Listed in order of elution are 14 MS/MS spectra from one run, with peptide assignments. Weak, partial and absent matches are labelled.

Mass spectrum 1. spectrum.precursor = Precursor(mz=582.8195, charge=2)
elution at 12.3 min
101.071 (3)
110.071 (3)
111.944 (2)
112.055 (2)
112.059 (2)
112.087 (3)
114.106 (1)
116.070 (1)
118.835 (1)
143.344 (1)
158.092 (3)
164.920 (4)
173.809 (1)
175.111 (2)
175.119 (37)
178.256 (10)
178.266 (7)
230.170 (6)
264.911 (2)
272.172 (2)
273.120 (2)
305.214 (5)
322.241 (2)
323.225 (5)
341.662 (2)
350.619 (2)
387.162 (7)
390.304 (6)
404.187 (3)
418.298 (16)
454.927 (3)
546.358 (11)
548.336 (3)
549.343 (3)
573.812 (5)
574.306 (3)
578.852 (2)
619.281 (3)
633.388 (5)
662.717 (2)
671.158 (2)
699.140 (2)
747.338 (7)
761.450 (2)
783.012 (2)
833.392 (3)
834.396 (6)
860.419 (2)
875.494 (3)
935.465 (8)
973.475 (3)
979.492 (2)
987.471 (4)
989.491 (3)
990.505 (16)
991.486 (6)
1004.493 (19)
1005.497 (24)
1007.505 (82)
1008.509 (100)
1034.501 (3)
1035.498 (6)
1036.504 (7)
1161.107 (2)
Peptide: [+304.2071]-IQSQNDR, 0.99
Observed mass: 1163.624 Da
Fragment ions: immonium Q = 101.071, immonium R-NH3 = 112.087, y(1)-NH3 = 158.092, y(1) = 175.119, y(2)-NH3 = 273.120, tag ion = 305.214, y(3)-NH3 = 387.162, a(1) = 390.304, y(3) = 404.187, b(1) = 418.298, b(2) = 546.358, precursor-H2O++ = 573.812, precursor-NH3++ = 574.306, y(5) = 619.281, b(3) = 633.388, y(6) = 747.338, b(4) = 761.450, b(5) = 875.494, b(6) = 990.505

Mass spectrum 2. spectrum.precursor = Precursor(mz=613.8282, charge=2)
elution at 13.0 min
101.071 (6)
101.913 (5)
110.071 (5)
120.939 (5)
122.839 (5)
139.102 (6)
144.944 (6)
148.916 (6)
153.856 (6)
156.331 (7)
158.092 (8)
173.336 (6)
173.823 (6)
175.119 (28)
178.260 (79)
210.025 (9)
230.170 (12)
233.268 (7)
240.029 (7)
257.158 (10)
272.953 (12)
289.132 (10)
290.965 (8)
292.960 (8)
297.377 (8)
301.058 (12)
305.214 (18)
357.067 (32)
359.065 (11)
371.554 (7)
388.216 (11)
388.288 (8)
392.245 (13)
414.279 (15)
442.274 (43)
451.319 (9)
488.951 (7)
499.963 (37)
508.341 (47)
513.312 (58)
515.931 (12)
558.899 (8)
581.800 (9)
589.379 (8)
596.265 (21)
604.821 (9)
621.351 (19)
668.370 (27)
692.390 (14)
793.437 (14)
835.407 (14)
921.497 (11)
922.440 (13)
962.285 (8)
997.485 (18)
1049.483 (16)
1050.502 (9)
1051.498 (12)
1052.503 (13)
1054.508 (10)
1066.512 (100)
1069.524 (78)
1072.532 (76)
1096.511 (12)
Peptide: [+304.2071]-SAGTATQMR, 0.90
Observed mass: 1225.642 Da
Fragment ions: immonium Q = 101.071, y(1)-NH3 = 158.092, y(1) = 175.119, y(2)-NH3 = 289.132, tag ion = 305.214, b(1) = 392.245, precursor-H2O++ = 604.821, b(4) = 621.351, b(5) = 692.390, b(6) = 793.437, y(8) = 835.407, b(7) = 921.497

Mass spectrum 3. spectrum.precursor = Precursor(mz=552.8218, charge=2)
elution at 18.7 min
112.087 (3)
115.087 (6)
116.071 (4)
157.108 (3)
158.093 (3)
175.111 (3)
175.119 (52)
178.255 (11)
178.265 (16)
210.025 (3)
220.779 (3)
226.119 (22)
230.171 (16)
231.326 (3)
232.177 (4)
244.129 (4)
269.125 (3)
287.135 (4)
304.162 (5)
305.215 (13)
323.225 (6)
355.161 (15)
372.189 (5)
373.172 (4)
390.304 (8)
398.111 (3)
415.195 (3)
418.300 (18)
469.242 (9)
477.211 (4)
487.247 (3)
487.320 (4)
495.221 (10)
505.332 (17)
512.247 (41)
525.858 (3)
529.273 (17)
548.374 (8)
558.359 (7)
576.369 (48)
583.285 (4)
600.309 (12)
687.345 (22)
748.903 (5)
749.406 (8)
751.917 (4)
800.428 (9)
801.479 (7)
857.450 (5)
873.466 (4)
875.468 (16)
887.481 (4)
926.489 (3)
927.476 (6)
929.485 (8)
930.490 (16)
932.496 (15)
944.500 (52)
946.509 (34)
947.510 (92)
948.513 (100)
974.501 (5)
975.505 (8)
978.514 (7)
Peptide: [+304.2071]-ISAPQER, 0.99
Observed mass: 1103.629 Da
Fragment ions: immonium R-NH3 = 112.087, y(1)-H2O = 157.108, y(1)-NH3 = 158.093, y(1) = 175.119, y(2)-NH3 = 287.135, y(2) = 304.162, tag ion = 305.215, PQE internal = 355.161, a(1) = 390.304, y(3)-NH3 = 415.195, b(1) = 418.300, b(2)-H2O = 487.320, b(2) = 505.332, y(4)-NH3 = 512.247, y(4) = 529.273, a(3) = 548.374, b(3)-H2O = 558.359, b(3) = 576.369, y(5)-NH3 = 583.285, y(5) = 600.309, y(6) = 687.345, b(5) = 801.479

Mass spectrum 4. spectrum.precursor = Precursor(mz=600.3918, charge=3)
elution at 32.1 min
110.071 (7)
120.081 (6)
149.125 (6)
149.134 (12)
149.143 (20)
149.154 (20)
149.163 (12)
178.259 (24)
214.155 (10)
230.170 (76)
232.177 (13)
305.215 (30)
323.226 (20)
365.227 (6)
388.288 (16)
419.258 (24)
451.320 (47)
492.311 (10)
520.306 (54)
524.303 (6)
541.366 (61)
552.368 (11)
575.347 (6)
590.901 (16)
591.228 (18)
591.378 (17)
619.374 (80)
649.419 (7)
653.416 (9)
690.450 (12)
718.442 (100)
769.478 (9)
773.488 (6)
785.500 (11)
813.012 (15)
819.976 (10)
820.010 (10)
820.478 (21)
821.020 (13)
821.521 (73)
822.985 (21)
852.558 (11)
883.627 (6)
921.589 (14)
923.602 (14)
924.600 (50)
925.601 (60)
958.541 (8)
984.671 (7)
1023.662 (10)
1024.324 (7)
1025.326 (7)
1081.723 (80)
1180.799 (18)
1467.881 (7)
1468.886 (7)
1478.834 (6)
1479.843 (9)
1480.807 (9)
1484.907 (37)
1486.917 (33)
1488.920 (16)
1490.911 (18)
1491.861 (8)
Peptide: [+304.2071]-NTVVPTK[+304.2071]K[+304.2071], 0.99
Observed mass: 1798.154 Da
Fragment ions: tag ion = 305.215, b(1) = 419.258, y(1) = 451.320, a(2) = 492.311, b(2) = 520.306, y(4)++ = 541.366, y(5)++ = 590.901, a(3) = 591.378, b(3) = 619.374, a(4) = 690.450, b(4) = 718.442, y(2) = 883.627, y(3) = 984.671, y(4) = 1081.723, y(5) = 1180.799

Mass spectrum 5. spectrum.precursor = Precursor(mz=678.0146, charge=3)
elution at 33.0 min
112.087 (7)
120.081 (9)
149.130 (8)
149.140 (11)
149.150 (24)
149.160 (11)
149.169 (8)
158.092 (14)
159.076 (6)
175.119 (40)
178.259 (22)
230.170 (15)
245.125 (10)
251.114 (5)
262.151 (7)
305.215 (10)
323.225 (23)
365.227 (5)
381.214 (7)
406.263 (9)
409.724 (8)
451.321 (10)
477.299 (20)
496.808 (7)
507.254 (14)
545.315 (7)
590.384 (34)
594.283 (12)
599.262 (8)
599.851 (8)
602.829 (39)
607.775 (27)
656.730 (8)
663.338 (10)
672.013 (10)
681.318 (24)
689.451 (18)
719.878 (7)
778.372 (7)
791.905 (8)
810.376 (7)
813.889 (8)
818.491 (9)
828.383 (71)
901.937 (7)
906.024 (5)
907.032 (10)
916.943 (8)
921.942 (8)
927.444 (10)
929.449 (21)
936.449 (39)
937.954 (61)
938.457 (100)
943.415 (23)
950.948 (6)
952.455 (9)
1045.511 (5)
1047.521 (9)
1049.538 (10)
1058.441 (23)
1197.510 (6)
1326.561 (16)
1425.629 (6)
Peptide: [+304.2071]-TALVERDDFSSGTSSR, 0.99
Observed mass: 2031.022 Da
Fragment ions: immonium R-NH3 = 112.087, immonium F = 120.081, y(1)-NH3 = 158.092, GT internal = 159.076, y(1) = 175.119, y(2)-NH3 = 245.125, y(2) = 262.151, tag ion = 305.215, b(1) = 406.263, b(2) = 477.299, y(5) = 507.254, b(7)++ = 545.315, b(3) = 590.384, y(6) = 594.283, y(11)-NH3++ = 599.262, b(8)++ = 602.829, y(11)++ = 607.775, precursor-H2O+++ = 672.013, y(7) = 681.318, b(4) = 689.451, b(10)++ = 719.878, y(14)++ = 778.372, b(12)++ = 791.905, y(8)-H2O = 810.376, y(15)++ = 813.889, b(5) = 818.491, y(8) = 828.383, y(9) = 943.415, y(10) = 1058.441, y(11)-NH3 = 1197.510, y(12)-NH3 = 1326.561, y(13)-NH3 = 1425.629

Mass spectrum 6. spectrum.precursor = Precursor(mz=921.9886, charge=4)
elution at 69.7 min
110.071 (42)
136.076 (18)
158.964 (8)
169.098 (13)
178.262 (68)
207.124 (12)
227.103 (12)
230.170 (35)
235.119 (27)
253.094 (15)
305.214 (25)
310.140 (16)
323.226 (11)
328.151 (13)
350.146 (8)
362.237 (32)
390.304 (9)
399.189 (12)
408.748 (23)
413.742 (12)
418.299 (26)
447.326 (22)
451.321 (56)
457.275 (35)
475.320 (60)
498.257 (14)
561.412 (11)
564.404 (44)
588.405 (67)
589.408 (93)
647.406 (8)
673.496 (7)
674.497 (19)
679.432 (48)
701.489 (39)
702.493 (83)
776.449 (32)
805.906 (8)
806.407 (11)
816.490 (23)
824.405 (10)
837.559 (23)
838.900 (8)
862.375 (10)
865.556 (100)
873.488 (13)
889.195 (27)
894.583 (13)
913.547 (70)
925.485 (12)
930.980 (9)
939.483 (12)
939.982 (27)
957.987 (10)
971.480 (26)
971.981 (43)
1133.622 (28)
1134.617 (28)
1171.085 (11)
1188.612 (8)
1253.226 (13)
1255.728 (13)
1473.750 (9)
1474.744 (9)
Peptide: [+304.2071]-LGTAEIEDAM[+15.9949]ADHPAVPETAVIGYPHDIK[+304.2071], 0.90
Observed mass: 3683.925 Da
Fragment ions: immonium H = 110.071, immonium Y = 136.076, tag ion = 305.214, PET-H2O internal = 310.140, PET internal = 328.151, DHP internal = 350.146, a(1) = 390.304, PETA internal = 399.189, y(4)++ = 408.748, b(1) = 418.299, a(2) = 447.326, y(1) = 451.321, y(5)++ = 457.275, b(2) = 475.320, PETAV internal = 498.257, y(2) = 564.404, b(4) = 647.406, y(3) = 679.432, b(5) = 776.449, y(4) = 816.490, y(5) = 913.547, b(16)++ = 971.480, b(16)++ isotope = 971.981, b(12)-CH4SO = 1473.750, b(12)-CH4SO isotope = 1474.744

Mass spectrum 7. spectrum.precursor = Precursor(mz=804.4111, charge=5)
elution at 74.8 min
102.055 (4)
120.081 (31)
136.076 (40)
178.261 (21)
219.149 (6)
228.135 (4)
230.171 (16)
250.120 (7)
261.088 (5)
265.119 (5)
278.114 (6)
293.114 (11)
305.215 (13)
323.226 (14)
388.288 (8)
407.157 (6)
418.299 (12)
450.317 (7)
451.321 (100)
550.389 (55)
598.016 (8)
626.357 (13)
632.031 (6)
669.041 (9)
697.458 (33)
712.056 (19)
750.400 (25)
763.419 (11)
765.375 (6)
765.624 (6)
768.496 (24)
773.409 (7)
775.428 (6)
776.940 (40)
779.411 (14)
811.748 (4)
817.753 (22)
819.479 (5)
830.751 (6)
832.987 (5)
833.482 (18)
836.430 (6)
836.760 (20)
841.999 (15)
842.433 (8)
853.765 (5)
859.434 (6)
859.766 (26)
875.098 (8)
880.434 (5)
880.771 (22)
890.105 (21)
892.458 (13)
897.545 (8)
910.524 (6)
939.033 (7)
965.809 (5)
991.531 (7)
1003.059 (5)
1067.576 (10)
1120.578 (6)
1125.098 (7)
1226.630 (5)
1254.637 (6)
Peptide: [+304.2071]-LTEDEVEK[+304.2071]LM[+15.9949]AGQEDSNGC[+57.0215]INYEAFVK[+304.2071], 0.90
Observed mass: 4017.019 Da
Fragment ions: immonium E = 102.055, immonium F = 120.081, immonium Y = 136.076, IN internal = 228.135, NY-CO internal = 250.120, YE-CO internal = 265.119, NY internal = 278.114, YE internal = 293.114, tag ion = 305.215, NYE internal = 407.157, b(1) = 418.299, y(1) = 451.321, y(2) = 550.389, y(3) = 697.458, b(4) = 763.419, y(4) = 768.496, b(8)++ = 776.940, b(9)++ = 833.482, b(5) = 892.458, y(5) = 897.545, b(6) = 991.531, b(7) = 1120.578

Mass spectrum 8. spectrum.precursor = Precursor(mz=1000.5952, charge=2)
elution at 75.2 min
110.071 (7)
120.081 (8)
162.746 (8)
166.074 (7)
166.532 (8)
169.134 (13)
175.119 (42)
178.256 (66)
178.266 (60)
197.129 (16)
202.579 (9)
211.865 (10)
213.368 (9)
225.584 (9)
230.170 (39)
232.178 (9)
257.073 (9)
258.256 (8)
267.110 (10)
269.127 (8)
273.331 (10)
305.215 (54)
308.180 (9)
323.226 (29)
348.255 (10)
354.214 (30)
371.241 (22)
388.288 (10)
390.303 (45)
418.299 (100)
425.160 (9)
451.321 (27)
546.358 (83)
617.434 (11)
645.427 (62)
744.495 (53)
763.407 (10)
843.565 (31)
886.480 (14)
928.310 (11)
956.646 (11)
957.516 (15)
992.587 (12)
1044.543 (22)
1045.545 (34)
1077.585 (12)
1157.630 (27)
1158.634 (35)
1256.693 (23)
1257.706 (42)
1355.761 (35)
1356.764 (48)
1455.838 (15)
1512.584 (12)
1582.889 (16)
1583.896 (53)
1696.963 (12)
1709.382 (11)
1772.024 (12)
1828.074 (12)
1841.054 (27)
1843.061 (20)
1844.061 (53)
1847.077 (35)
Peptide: [+304.2071]-IQVVVLSASGANSVPVR, 0.99
Observed mass: 1999.176 Da
Fragment ions: VP-CO internal = 169.134, y(1) = 175.119, VP internal = 197.129, tag ion = 305.215, y(3)-NH3 = 354.214, y(3) = 371.241, a(1) = 390.303, b(1) = 418.299, b(2) = 546.358, a(3) = 617.434, b(3) = 645.427, b(4) = 744.495, b(5) = 843.565, y(9) = 886.480, b(6) = 956.646, y(10) = 957.516, y(11) = 1044.543, y(12) = 1157.630, y(12) isotope = 1158.634, y(13) = 1256.693, y(14) = 1355.761, y(14) isotope = 1356.764, y(16) = 1582.889

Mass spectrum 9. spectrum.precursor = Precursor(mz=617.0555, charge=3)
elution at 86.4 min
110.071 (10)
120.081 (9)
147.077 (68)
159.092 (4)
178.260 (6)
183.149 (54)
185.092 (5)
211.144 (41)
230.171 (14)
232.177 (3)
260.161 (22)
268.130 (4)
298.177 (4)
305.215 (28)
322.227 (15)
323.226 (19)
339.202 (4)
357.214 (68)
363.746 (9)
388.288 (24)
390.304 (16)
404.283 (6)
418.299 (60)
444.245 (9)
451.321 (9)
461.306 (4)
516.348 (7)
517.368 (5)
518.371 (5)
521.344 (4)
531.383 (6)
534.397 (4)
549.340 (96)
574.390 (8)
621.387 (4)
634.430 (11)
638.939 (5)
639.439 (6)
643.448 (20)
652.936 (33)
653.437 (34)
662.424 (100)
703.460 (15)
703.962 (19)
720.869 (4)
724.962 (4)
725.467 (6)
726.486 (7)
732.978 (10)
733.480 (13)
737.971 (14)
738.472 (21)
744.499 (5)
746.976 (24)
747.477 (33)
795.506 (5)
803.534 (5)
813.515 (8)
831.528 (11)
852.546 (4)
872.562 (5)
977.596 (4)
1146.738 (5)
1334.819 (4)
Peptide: [+304.2071]-IMIPLK[+304.2071]TSPLQ, 0.99
Observed mass: 1848.145 Da
Fragment ions: y(1) = 147.077, IP-CO internal = 183.149, SP internal = 185.092, IP internal = 211.144, y(2) = 260.161, SPL internal = 298.177, tag ion = 305.215, y(3)-H2O = 339.202, y(3) = 357.214, a(1) = 390.304, b(1) = 418.299, y(4) = 444.245, a(2) = 521.344, b(2) = 549.340, K[+304.2071]TS internal = 621.387, a(3) = 634.430, PLK[+304.2071] internal = 643.448, b(6)++ = 652.936, b(6)++ isotope = 653.437, b(3) = 662.424, b(7)++ = 703.460, b(7)++ isotope = 703.962, b(8)-H2O++ = 737.971, b(8)-H2O++ isotope = 738.472, PLK[+304.2071]T internal = 744.499, b(8)++ = 746.976, b(8)++ isotope = 747.477, b(9)++ = 795.506, PLK[+304.2071]TS internal = 831.528, b(5) = 872.562, y(6) = 977.596

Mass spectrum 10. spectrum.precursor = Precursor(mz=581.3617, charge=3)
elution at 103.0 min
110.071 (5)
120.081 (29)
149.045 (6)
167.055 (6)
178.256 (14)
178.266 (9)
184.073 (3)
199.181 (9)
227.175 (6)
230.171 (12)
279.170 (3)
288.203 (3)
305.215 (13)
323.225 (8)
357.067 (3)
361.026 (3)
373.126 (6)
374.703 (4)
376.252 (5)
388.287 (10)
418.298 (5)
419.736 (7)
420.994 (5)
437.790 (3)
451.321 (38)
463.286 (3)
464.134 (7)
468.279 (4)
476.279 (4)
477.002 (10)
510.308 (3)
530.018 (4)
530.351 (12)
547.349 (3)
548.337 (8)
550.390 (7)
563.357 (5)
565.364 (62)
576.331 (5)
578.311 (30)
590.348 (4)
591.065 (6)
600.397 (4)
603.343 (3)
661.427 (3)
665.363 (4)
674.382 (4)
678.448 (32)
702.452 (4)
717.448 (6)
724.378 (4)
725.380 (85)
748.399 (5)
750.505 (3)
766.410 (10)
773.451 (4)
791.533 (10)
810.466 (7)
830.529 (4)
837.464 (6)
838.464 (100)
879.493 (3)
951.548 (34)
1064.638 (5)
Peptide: [+304.2071]-ASDFLLLLNK[+304.2071], 0.99
Observed mass: 1741.063 Da
Fragment ions: immonium F = 120.081, LL-CO internal = 199.181, LL internal = 227.175, tag ion = 305.215, b(1) = 376.252, y(1) = 451.321, b(2) = 463.286, y(2)-H2O = 547.349, y(2)-NH3 = 548.337, y(2) = 565.364, b(3) = 578.311, y(3)-NH3 = 661.427, y(3) = 678.448, b(4) = 725.380, y(4) = 791.533, a(5) = 810.466, b(5) = 838.464, b(6) = 951.548, b(7) = 1064.638

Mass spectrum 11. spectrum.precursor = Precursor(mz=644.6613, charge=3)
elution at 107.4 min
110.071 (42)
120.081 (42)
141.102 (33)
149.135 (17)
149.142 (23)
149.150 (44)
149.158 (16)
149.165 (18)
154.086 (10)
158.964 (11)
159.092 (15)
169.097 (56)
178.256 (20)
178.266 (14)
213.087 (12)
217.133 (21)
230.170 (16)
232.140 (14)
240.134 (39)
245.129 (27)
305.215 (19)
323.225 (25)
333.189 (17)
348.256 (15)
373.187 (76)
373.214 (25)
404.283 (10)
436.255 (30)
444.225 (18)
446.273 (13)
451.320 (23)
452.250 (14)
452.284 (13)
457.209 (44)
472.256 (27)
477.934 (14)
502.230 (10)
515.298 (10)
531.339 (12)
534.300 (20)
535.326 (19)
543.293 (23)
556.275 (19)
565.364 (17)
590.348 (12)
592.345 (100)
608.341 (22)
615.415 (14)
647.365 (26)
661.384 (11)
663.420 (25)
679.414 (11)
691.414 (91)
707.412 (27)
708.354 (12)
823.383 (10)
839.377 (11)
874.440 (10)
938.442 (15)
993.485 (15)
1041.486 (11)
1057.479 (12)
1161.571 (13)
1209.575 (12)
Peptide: [+304.2071]-MVGVPAAFDM[+15.9949]M[+15.9949]LTGR, 0.40 or [+304.2071]-M[+15.9949]VGVPAAFDM[+15.9949]MLTGR, 0.25 or [+304.2071]-M[+15.9949]VGVPAAFDMM[+15.9949]LTGR, 0.20 or [+304.2071]-MVGVP[+15.9949]AAFDMM[+15.9949]LTGR, 0.05
Positional isomers that this scan does not fully resolve.
Observed mass: 1930.962 Da
Fragment ions for the first candidate: immonium F = 120.081, y(2) = 232.140, PAA internal = 240.134, tag ion = 305.215, y(3) = 333.189, b(1) = 436.255, y(4) = 446.273, PAAFD internal = 502.230, b(2) = 535.326, b(3) = 592.345, a(4) = 663.420, b(4) = 691.414, y(8)-CH4SO = 938.442

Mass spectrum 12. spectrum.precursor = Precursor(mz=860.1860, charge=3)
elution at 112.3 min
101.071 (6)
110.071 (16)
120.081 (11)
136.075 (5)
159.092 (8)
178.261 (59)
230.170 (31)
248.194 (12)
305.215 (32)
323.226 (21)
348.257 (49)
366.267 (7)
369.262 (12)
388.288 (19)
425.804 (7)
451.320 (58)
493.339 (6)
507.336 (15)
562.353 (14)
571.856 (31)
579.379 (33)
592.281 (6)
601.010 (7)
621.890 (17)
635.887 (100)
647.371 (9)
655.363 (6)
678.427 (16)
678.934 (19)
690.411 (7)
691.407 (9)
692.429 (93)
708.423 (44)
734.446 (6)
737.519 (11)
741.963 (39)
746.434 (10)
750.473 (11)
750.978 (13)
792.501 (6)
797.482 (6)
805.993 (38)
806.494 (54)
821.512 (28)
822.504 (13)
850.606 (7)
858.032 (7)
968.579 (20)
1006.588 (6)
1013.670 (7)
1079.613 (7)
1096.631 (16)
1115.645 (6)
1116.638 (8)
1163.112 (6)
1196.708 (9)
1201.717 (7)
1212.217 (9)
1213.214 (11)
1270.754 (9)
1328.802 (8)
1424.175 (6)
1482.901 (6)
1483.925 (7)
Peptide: [+304.2071]-K[+304.2071]LYEQLVQFIEQK[+304.2071], 0.99
Observed mass: 2577.536 Da
Fragment ions: immonium Q = 101.071, immonium F = 120.081, immonium Y = 136.075, tag ion = 305.215, b(1)++ = 369.262, b(2)++ = 425.804, y(1) = 451.320, b(3)++ = 507.336, y(2)-NH3 = 562.353, b(4)++ = 571.856, y(2) = 579.379, b(5)++ = 635.887, y(3)-H2O = 690.411, b(6)++ = 692.429, y(3) = 708.423, b(1) = 737.519, b(7)++ = 741.963, b(8)-NH3++ = 797.482, b(8)++ = 805.993, b(8)++ isotope = 806.494, y(4) = 821.512, b(2) = 850.606, y(5) = 968.579, b(3) = 1013.670, y(6)-NH3 = 1079.613, y(6) = 1096.631

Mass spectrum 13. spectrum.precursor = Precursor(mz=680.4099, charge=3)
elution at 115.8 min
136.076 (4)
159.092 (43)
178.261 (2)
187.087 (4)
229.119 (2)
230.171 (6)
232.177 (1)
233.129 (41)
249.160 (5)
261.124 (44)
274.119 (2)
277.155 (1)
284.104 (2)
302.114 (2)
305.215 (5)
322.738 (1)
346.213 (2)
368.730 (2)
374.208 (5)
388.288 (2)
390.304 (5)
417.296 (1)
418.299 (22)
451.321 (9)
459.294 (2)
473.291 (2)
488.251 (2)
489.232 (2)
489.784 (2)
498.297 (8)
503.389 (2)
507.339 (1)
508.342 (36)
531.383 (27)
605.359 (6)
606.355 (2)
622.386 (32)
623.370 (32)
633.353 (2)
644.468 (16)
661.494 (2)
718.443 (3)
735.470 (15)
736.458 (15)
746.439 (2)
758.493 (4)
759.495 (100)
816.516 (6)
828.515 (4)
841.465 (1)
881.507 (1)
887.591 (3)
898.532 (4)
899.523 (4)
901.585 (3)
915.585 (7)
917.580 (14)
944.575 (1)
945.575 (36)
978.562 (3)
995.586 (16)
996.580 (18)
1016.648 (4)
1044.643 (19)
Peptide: [+304.2071]-LILDWVPYINGK[+304.2071], 0.99
Observed mass: 2038.208 Da
Fragment ions: immonium Y = 136.076, immonium W = 159.092, LD internal = 229.119, PY-CO internal = 233.129, YI-CO internal = 249.160, PY internal = 261.124, DW-CO internal = 274.119, YI internal = 277.155, DW internal = 302.114, tag ion = 305.215, PYI internal = 374.208, a(1) = 390.304, b(1) = 418.299, y(1) = 451.321, PYIN internal = 488.251, y(6)-NH3++ = 489.784, y(6)++ = 498.297, a(2) = 503.389, y(2) = 508.342, b(2) = 531.383, y(3)-NH3 = 605.359, y(3) = 622.386, b(3) = 644.468, y(4)-NH3 = 718.443, y(4) = 735.470, b(4) = 759.495, y(5)-NH3 = 881.507, y(5) = 898.532, a(5) = 917.580, b(5) = 945.575, y(6)-NH3 = 978.562, y(6) = 995.586, a(6) = 1016.648, b(6) = 1044.643

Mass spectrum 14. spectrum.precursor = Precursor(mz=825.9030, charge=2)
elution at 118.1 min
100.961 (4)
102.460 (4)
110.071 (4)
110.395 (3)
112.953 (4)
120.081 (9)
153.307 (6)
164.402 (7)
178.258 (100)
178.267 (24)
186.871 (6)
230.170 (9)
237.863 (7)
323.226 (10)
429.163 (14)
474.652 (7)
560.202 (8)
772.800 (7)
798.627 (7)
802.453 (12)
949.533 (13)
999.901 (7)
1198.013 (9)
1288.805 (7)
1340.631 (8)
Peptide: [+42.0106]-ADAEMAAFGAAAPFLR, 0.90
Observed mass: 1649.791 Da
Fragment ions: immonium F = 120.081, b(4) = 429.163, b(5) = 560.202, y(8) = 802.453, y(9) = 949.533

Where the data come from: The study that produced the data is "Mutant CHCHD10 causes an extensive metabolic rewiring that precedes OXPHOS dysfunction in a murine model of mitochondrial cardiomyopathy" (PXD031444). Derived from Mus musculus. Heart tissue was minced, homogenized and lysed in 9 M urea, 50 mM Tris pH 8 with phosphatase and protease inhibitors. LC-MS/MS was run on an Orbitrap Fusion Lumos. Sample conditions: material: heart. Proteins were cut into peptides with trypsin. Fragmentation by HCD; spectra measured on Orbitrap Fusion Lumos.